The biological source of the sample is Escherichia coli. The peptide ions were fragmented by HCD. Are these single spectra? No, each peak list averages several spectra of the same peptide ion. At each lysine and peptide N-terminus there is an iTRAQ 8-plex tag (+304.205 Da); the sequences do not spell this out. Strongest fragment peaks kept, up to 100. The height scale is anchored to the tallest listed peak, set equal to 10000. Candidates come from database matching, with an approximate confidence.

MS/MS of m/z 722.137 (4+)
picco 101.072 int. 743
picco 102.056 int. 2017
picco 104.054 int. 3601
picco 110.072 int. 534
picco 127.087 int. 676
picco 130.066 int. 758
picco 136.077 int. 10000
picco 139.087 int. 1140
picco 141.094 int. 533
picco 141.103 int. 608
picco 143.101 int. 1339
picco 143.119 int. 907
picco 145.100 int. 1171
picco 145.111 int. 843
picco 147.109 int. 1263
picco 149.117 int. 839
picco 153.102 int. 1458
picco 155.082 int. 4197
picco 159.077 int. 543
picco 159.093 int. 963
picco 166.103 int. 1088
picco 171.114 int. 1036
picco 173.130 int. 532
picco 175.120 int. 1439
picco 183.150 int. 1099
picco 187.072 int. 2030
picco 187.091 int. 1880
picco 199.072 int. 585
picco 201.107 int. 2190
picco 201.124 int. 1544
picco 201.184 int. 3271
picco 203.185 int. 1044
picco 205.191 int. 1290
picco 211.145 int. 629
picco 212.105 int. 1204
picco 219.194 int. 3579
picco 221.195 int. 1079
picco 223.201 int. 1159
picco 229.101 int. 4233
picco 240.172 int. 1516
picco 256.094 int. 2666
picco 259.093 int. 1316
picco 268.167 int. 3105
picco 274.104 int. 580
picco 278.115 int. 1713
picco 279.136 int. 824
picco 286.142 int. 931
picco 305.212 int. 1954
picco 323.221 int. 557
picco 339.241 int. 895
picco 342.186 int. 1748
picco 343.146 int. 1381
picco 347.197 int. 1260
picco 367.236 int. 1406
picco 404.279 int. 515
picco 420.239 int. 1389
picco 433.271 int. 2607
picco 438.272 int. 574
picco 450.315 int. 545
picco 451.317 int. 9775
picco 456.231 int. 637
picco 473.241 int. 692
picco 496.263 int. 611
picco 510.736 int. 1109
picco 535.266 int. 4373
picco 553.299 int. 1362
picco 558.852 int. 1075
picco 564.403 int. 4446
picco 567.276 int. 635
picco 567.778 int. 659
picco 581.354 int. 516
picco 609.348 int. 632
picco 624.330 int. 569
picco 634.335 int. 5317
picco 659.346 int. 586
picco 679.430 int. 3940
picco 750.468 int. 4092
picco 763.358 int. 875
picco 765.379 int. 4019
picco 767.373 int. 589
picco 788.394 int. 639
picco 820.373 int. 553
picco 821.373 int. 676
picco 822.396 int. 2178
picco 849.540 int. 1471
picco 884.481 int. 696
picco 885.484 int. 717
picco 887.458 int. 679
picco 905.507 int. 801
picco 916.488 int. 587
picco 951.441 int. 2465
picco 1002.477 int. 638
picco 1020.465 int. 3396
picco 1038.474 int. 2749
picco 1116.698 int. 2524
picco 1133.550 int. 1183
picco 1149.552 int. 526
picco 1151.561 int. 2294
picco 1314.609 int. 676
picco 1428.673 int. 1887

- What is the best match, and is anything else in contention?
  * DDVMGESLYNPMLPGIVADLK - 0.99

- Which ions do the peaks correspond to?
  102.056 E immonium, 104.054 M immonium, 127.087 PG-CO internal, 136.077 Y immonium, 143.119 GI-CO internal, 155.082 PG internal, 159.077 GE-CO internal, 171.114 GI internal, 173.130 SL-CO internal, 183.150 LP-CO internal, 187.072 GE internal, 201.107 PM-CO internal, 201.124 SL internal, 211.145 LP internal, 212.105 NP internal, 229.101 PM internal, 256.094 GES-H2O internal, 268.167 LPG internal, 274.104 GES internal, 278.115 YN internal, 286.142 VAD internal, 305.212 tag ion, 342.186 PML internal, 343.146 NPM internal, 367.236 PGIV internal, 420.239 b1, 438.272 PGIVA internal, 451.317 y1, 456.231 NPML internal, 496.263 PMLPG internal, 535.266 b2, 553.299 PGIVAD internal, 558.852 y8 2+, 564.403 y2, 609.348 PMLPGI internal, 634.335 b3, 679.430 y3, 750.468 y4, 765.379 b4, 822.396 b5, 849.540 y5, 951.441 b6, 1020.465 b7-H2O, 1038.474 b7, 1116.698 y8, 1133.550 b8-H2O, 1151.561 b8, 1314.609 b9, 1428.673 b10